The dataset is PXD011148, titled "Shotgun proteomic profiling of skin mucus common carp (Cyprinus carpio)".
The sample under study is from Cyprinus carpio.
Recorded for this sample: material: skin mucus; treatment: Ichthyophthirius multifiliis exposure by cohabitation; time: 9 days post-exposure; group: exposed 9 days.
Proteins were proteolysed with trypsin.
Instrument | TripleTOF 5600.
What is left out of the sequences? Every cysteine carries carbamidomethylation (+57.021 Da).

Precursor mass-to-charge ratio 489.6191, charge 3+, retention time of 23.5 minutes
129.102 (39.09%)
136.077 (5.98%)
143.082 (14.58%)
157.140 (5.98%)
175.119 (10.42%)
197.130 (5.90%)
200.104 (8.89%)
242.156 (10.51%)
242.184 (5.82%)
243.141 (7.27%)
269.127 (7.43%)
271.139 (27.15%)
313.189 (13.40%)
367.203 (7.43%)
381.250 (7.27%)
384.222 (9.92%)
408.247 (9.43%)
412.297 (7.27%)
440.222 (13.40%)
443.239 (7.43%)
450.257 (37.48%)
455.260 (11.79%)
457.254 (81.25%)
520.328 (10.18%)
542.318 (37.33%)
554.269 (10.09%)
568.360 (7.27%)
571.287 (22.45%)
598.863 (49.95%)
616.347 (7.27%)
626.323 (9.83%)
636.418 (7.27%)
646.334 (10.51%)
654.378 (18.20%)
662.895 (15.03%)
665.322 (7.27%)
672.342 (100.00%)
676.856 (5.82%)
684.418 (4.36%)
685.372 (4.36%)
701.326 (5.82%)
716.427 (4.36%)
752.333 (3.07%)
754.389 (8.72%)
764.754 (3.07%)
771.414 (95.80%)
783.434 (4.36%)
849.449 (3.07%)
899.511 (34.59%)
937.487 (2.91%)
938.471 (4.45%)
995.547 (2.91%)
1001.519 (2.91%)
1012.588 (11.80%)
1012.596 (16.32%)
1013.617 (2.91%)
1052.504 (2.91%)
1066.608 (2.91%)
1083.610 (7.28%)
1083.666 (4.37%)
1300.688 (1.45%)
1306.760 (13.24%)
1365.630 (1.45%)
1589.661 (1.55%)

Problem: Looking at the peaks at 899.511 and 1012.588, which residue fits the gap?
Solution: The spacing comes out at 113.077. That corresponds to leucine or isoleucine (L/I), residue mass 113.084.

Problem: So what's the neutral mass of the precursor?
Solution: Take the m/z, subtract 1.00728, multiply what remains by 3, and you get 1465.835 Da.

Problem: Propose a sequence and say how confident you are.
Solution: AAQLAIKVTNPNAR
Conf.: 0.99

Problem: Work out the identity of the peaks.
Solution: 672.342 (y6), 771.414 (y7), 457.254 (y4), 598.863 (y11++), 450.257 (y8++), 542.318 (y10++), 899.511 (y8), 271.139 (b3), 571.287 (y5), 654.378 (y12-NH3++), 662.895 (y12++), 143.082 (b2), 313.189 (internal AQL), 440.222 (y4-NH3), 1306.760 (y12-H2O), 1012.588 (y9), 455.260 (b5), 175.119 (y1), 554.269 (y5-NH3), 384.222 (b4), 200.104 (internal AQ), 754.389 (y7-NH3), 367.203 (b4-NH3), 1083.610 (y10), 243.141 (a3), 242.184 (internal IK), 995.547 (y9-NH3), 1066.608 (y10-NH3)

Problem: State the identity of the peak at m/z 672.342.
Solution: The ion observed at m/z 672.342 is y6. It represents the last 6 residues (TNPNAR), charge 1+.

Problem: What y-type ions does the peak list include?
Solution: y1, y4, y5, y6, y7, y8, y9, y10, y11 and y12.

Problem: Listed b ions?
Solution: b2, b3, b4 and b5.